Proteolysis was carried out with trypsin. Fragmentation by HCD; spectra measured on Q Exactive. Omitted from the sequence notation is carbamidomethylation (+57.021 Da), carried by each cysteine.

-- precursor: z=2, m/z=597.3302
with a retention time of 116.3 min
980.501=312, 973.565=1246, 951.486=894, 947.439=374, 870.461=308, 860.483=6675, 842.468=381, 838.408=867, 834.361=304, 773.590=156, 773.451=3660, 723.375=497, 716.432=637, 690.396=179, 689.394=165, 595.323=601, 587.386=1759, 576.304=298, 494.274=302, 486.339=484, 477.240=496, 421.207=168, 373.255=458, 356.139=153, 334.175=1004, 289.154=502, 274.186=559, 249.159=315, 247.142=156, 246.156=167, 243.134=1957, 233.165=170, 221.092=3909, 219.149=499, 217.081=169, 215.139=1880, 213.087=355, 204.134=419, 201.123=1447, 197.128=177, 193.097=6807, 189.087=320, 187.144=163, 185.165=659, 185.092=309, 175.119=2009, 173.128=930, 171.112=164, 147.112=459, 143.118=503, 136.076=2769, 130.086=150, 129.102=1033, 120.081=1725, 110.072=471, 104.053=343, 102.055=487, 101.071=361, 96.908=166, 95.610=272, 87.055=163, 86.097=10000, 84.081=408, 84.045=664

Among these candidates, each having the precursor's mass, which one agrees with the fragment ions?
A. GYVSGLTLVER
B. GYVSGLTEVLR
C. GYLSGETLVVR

Selected: C, GYLSGETLVVR.

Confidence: 0.99
Assignments: imm(E-H2O) at 84.05 | imm(L/I) at 86.10 | imm(E) at 102.06 | imm(Y) at 136.08 | internal-LS-CO at 173.13 | y1 at 175.12 | internal-TL-CO at 187.14 | a2 at 193.10 | internal-TL-H2O at 197.13 | internal-LS at 201.12 | internal-TL at 215.14 | b2 at 221.09 | y2 at 274.19 | b3 at 334.18 | y3 at 373.26 | b4 at 421.21 | y4 at 486.34 | y5 at 587.39 | y6 at 716.43 | y7 at 773.45 | y8-H2O at 842.47 | y8 at 860.48 | y9 at 973.57